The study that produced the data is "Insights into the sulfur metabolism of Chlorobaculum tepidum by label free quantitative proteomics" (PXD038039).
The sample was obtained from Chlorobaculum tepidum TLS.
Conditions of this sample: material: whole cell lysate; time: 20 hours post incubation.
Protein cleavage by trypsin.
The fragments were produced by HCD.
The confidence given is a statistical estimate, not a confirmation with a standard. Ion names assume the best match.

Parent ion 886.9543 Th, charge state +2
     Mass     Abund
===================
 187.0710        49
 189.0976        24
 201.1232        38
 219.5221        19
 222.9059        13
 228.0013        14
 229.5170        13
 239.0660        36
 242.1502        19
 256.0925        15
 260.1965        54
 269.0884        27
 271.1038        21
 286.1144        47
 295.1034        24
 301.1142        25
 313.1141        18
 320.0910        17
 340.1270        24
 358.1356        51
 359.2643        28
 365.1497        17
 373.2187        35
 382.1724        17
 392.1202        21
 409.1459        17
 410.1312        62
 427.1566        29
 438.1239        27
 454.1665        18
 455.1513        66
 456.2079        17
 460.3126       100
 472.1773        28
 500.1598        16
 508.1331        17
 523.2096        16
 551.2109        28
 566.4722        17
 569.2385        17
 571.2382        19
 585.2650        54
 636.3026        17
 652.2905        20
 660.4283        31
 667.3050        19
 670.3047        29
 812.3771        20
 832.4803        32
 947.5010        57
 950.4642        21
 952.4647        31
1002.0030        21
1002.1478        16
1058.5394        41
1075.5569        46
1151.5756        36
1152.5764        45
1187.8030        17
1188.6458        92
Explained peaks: y2 at 260.1965 | y3 at 359.2643 | y4 at 460.3126 | y6 at 660.4283 | y8 at 832.4803 | y9 at 947.5010 | y10 at 1075.5569 | y11 at 1188.6458 | b2 at 187.0710 | b3 at 301.1142 | b4 at 358.1356 | b5 at 472.1773 | b6 at 585.2650 | y10-NH3 at 1058.5394 | b4-H2O at 340.1270 | b5-H2O at 454.1665 | b5-NH3 at 455.1513 | TV internal at 201.1232 | LQ internal at 242.1502 | NGN internal at 286.1144
Assignment: DANGNILQDGDTVTVIK - firm, 99%
Monoisotopic mass: 1771.8952 Da; Intensity explained: 50%; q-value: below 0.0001; Stretches of unproven order: D1-A2, G10-D11, T12-V13, I16-K17